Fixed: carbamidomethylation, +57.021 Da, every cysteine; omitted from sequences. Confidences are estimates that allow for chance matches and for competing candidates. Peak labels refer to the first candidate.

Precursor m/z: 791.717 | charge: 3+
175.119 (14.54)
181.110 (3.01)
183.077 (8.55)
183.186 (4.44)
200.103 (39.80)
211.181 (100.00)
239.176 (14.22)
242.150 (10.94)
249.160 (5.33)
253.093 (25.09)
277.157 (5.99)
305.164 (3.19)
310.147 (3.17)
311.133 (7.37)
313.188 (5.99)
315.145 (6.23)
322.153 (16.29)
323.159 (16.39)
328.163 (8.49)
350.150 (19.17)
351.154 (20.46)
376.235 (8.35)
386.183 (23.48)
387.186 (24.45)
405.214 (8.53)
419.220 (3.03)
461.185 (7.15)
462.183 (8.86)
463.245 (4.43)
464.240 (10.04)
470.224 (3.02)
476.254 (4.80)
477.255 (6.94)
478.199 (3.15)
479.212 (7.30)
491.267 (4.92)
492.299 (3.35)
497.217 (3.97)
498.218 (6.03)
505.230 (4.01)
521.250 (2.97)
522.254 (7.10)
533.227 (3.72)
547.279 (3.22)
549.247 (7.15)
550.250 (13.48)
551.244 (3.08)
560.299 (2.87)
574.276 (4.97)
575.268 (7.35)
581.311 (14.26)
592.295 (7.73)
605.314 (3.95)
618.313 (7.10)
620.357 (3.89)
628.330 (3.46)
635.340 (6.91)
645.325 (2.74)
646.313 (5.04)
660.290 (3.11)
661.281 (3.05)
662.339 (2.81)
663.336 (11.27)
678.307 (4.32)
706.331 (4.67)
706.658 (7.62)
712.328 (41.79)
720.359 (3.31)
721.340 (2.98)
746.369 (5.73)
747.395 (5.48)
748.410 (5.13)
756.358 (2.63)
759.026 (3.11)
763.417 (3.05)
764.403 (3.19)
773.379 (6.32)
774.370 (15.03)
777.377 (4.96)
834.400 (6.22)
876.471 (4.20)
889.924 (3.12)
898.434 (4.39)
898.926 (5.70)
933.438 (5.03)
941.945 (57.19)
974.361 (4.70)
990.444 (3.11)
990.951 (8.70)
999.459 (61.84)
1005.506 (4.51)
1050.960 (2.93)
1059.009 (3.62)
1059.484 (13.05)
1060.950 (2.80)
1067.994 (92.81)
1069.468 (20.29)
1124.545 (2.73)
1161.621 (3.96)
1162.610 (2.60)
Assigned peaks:
  175.12 y1
  492.30 y4
  620.36 y5
  748.41 y6
  876.47 y7
  1005.51 y8
  1161.62 y9
  581.31 y9++
  720.36 y11++
  777.38 y12++
  834.40 y13++
  898.43 y14++
  941.95 y15++
  999.46 y16++
  1067.99 y17++
  712.33 y17+++
  1124.55 y18++
  239.18 b2
  376.24 b3
  491.27 b4
  549.25 b9++
  305.16 y2-NH3
  889.92 y14-NH3++
  933.44 y15-NH3++
  990.44 y16-H2O++
  990.95 y16-NH3++
  1059.48 y17-NH3++
  211.18 a2
  253.09 int(HD)
Putative peptide: [Delta:H(2)C(2)]-VIHDSQNNYDREQQQGLFR
Certainty: 75%
Could also be: none
Precursor neutral mass: 2372.129 Da

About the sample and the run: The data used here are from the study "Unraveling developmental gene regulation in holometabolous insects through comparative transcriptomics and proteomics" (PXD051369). Taxon: Bombyx mori. Recorded for this sample: material: whole animal; time: egg, freshly laid (white); stage: egg. Protein digestion was performed with trypsin. Spectra were recorded on Orbitrap Exploris 480 using HCD fragmentation.